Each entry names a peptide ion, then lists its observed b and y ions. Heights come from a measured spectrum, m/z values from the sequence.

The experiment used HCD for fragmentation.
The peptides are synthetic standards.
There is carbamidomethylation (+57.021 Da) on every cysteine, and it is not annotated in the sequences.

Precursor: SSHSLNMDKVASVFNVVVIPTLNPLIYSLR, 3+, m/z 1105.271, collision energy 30
productMz:175.119, RelativeIntensity:8, ion:y(1);
productMz:538.298, RelativeIntensity:3, ion:y(4);
productMz:626.289, RelativeIntensity:4, ion:b(6);
productMz:629.298, RelativeIntensity:3, ion:b(12)(2+);
productMz:643.877, RelativeIntensity:13, ion:y(11)(2+);
productMz:678.832, RelativeIntensity:4, ion:b(13)(2+);
productMz:700.419, RelativeIntensity:4, ion:y(12)(2+);
productMz:809.388, RelativeIntensity:23, ion:b(15)(2+);
productMz:858.922, RelativeIntensity:50, ion:b(16)(2+);
productMz:861.519, RelativeIntensity:9, ion:y(7);
productMz:872.357, RelativeIntensity:5, ion:b(8);
productMz:908.457, RelativeIntensity:32, ion:b(17)(2+);
productMz:957.991, RelativeIntensity:21, ion:b(18)(2+);
productMz:975.562, RelativeIntensity:6, ion:y(8);
productMz:1014.533, RelativeIntensity:5, ion:b(19)(2+);
productMz:1088.646, RelativeIntensity:3, ion:y(9);
productMz:1170.557, RelativeIntensity:4, ion:b(11);
productMz:1286.747, RelativeIntensity:100, ion:y(11);
productMz:1356.658, RelativeIntensity:5, ion:b(13);
productMz:1399.831, RelativeIntensity:21, ion:y(12);
productMz:1498.899, RelativeIntensity:15, ion:y(13);
productMz:1597.968, RelativeIntensity:10, ion:y(14)

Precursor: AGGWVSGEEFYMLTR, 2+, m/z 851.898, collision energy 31
productMz:129.066, RelativeIntensity:1, ion:b(2);
productMz:175.119, RelativeIntensity:5, ion:y(1);
productMz:186.087, RelativeIntensity:3, ion:b(3);
productMz:276.167, RelativeIntensity:5, ion:y(2);
productMz:372.167, RelativeIntensity:26, ion:b(4);
productMz:389.251, RelativeIntensity:6, ion:y(3);
productMz:471.235, RelativeIntensity:8, ion:b(5);
productMz:520.291, RelativeIntensity:8, ion:y(4);
productMz:558.267, RelativeIntensity:3, ion:b(6);
productMz:683.354, RelativeIntensity:7, ion:y(5);
productMz:830.423, RelativeIntensity:13, ion:y(6);
productMz:959.466, RelativeIntensity:16, ion:y(7);
productMz:1088.508, RelativeIntensity:8, ion:y(8);
productMz:1145.530, RelativeIntensity:41, ion:y(9);
productMz:1232.562, RelativeIntensity:100, ion:y(10);
productMz:1331.630, RelativeIntensity:37, ion:y(11)

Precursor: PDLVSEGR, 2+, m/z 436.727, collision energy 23
productMz:175.119, RelativeIntensity:3, ion:y(1);
productMz:213.087, RelativeIntensity:81, ion:b(2);
productMz:232.140, RelativeIntensity:15, ion:y(2);
productMz:326.171, RelativeIntensity:63, ion:b(3);
productMz:330.687, RelativeIntensity:1, ion:y(6)(2+);
productMz:361.183, RelativeIntensity:8, ion:y(3);
productMz:388.201, RelativeIntensity:1, ion:y(7)(2+);
productMz:425.239, RelativeIntensity:25, ion:b(4);
productMz:448.215, RelativeIntensity:100, ion:y(4);
productMz:512.271, RelativeIntensity:2, ion:b(5);
productMz:547.283, RelativeIntensity:61, ion:y(5);
productMz:641.314, RelativeIntensity:2, ion:b(6);
productMz:660.367, RelativeIntensity:56, ion:y(6);
productMz:775.394, RelativeIntensity:42, ion:y(7)